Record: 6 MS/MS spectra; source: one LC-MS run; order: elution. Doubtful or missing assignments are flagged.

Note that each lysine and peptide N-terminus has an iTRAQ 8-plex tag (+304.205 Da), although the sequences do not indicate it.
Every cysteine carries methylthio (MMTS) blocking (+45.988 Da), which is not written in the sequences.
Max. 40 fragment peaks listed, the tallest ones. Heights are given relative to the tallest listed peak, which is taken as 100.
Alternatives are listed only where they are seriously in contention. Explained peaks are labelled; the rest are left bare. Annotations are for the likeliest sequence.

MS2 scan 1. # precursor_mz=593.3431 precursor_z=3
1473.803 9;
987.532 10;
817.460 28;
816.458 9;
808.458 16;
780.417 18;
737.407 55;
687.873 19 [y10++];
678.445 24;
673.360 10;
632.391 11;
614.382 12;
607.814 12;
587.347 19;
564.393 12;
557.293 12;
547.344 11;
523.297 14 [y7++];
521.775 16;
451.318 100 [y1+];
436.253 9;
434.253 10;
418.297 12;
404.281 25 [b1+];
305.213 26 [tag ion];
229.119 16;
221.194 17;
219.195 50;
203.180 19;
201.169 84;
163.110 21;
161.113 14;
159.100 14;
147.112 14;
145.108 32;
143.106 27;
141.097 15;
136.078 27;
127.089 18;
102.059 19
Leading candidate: VTVESAEATLK with a sodium ion in place of a proton (+21.982 Da); the site is not settled [long shot]; or LSLDHDQTLK [long shot]

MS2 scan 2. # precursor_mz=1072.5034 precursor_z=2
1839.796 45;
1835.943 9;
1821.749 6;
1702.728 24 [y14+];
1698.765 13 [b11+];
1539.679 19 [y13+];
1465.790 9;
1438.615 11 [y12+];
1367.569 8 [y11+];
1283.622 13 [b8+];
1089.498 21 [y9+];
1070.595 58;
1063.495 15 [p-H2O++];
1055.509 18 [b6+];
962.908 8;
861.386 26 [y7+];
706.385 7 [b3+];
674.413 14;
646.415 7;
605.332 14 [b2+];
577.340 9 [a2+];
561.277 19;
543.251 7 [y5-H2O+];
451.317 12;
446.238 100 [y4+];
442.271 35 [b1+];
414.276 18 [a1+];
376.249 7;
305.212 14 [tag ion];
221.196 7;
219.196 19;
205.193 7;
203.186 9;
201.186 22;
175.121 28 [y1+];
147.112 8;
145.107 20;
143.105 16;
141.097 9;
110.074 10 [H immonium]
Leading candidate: HYTAYDLDNWN[Deamidated]GVDR [near certain]
Modifications: deamidation on N11
Mass error: +0.4 ppm
Residues whose order the peaks leave open: Y5-D6, L7-D8, N9-N11, G12-D14

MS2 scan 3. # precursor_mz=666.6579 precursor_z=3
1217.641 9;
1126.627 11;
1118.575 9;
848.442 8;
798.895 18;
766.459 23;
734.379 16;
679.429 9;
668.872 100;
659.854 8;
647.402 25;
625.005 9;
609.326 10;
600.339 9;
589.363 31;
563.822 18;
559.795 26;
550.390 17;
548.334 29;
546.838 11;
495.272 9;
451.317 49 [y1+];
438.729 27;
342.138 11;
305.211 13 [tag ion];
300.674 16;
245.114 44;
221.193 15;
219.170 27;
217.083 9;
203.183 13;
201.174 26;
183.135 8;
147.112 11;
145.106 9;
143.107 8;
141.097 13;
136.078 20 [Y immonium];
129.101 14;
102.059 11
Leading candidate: VSQDDYNSCNAK [long shot]; or VANPIVEM[Oxidation]DGDEMTR selected as M+1 [long shot]; or VANPIVEMDGDEM[Oxidation]TR selected as M+1 [long shot]

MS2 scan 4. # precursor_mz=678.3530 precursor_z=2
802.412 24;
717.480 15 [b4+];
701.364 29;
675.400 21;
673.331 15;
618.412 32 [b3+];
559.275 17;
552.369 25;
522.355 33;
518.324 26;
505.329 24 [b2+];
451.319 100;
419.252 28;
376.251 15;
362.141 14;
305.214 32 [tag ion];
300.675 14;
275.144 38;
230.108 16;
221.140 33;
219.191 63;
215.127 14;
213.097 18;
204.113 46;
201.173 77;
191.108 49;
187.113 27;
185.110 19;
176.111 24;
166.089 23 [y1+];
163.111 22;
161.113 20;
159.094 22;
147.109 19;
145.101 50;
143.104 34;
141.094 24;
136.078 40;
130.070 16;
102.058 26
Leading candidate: TVLVDNEDF [toss-up]

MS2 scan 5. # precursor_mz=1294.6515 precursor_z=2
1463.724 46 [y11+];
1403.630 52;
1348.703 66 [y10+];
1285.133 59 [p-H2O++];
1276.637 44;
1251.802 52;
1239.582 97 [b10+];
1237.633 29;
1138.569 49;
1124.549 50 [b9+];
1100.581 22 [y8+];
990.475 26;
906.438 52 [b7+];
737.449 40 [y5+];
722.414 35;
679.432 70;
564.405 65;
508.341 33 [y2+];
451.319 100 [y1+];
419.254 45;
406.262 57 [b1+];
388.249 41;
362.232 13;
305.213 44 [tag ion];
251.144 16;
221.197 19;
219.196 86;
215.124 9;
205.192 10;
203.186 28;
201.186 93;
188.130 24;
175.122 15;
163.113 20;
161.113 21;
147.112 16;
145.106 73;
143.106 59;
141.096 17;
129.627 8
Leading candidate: TVGGGDDAFN[Deamidated]TFFSETGAGK selected as M+1 [very likely]; or TVGGGDDAFNTFFSETGAGK selected as M+2 [long shot]
Modifications: deamidation on N10
Residues whose order the peaks leave open: V2-D7, A8-F9, T11-F12, F13-E15, T16-A18

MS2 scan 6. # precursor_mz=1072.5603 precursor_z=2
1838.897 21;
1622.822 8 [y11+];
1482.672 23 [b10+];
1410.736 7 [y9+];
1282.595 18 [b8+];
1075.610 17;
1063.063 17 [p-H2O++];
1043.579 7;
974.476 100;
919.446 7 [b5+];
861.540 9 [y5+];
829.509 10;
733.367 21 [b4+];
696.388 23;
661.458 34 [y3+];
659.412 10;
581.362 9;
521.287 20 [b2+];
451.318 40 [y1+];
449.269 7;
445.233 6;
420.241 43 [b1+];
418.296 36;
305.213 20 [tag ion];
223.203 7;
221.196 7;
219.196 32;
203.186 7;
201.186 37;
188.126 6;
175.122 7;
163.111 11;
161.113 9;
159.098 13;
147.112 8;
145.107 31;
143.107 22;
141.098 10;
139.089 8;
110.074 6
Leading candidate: DTPDWTFDAEPLK selected as M+1 [near certain]
Modifications: only the fixed ones
Residues whose order the peaks leave open: P3-D4, T6-D8, A9-E10, P11-L12

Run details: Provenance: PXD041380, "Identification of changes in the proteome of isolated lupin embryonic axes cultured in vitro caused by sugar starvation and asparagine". Species in the dataset: Lupinus albus and Lupinus mutabilis. The study asks how sugar starvation and asparagine feeding change the proteome of lupin embryonic axes, with a focus on lipid breakdown, peroxisomes and autophagy. Embryonic axes of white lupin and Andean lupin were isolated from imbibed seeds and cultured for 96 h in the dark on Heller medium with or without 60 mM sucrose, each with or without 35 mM asparagine. Proteins were compared by multiplexed iTRAQ labelling in three independent experiments. Conditions of this sample: material: embryonic axes; time: 96 h in vitro culture; medium: Heller medium. Proteins were digested with trypsin. Run on Q Exactive.